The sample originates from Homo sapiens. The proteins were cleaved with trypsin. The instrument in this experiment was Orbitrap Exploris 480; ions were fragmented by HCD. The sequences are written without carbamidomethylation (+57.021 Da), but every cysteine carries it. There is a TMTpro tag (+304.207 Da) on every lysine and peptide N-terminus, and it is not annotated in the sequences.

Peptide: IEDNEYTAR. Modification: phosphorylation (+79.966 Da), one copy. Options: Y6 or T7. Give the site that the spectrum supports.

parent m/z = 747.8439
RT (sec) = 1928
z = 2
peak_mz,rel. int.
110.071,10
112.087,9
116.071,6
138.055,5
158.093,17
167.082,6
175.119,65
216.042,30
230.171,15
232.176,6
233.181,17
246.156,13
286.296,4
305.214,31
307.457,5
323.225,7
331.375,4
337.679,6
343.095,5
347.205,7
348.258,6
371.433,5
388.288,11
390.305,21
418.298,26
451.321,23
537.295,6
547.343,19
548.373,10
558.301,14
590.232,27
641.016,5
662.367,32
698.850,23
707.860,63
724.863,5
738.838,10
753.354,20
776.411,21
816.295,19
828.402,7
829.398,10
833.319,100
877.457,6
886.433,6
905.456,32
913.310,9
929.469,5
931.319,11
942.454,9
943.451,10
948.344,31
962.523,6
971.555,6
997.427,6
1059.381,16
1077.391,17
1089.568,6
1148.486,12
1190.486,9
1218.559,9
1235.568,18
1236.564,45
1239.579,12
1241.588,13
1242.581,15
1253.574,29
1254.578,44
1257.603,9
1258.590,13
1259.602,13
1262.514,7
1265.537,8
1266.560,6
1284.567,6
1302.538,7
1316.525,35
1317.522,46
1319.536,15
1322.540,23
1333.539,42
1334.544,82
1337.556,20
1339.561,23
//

Ion evidence (y3 at 347.205 and b6 at 1148.486) fits Y6, not T7. The site is Y6: IEDNEY[Phospho]TAR.

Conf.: near certain
Fragment ions: 175.119 y1 | 246.156 y2 | 347.205 y3 | 590.232 y4 | 833.319 y6 | 948.344 y7 | 1077.391 y8 | 418.298 b1 | 547.343 b2 | 662.367 b3 | 776.411 b4 | 905.456 b5 | 1148.486 b6 | 158.093 y1-NH3 | 816.295 y6-NH3 | 931.319 y7-NH3 | 1059.381 y8-H2O | 390.305 a1 | 877.457 a5 | 698.850 precursor-H3PO4 2+ | 738.838 precursor-H2O 2+ | 112.087 imm(R-NH3) | 216.042 imm(Y(ph)) | 305.214 tag ion